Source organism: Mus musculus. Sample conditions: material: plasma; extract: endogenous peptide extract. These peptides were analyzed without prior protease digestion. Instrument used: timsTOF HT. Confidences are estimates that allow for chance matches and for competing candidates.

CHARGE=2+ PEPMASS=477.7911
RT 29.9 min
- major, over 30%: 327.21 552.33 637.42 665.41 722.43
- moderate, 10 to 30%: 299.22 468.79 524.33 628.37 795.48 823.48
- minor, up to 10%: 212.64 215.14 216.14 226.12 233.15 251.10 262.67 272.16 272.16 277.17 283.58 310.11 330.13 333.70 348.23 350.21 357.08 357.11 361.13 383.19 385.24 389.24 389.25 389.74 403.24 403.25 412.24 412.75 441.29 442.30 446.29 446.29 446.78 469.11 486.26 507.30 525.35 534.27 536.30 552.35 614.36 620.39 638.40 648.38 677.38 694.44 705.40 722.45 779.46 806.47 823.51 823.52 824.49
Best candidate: RGLPQLGTL
P(correct): 99%
Mods: none | Calculated monoisotopic mass: 953.5658 Da | Precursor error: +1.9 ppm | Explained intensity: 66% | Bond coverage: 6 of 8 | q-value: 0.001 | Protein match: RNA-splicing ligase RtcB homolog (Rtcb, Q99LF4) | Protein positions: 214-222 | Taxon: Mus musculus | Observed mass: 953.568 Da | Stretches of unproven order: R1-L3
Assignments:
ion	m/z
b5	552.33
a6	637.42
b6	665.41
b7	722.43
b3	327.21
a5	524.33
b8	823.48
a8	795.48
y6	628.37
a3	299.22
parent-H2O^2+	468.79
a7	694.44
y3-H2O	272.16
b6-NH3	648.38
b4^2+	212.64
y4-H2O	385.24
internal PQ	226.12
b8^2+	412.24
y2	233.15
y4	403.25
b7-NH3	705.40
y2-H2O	215.14
b8-H2O^2+	403.24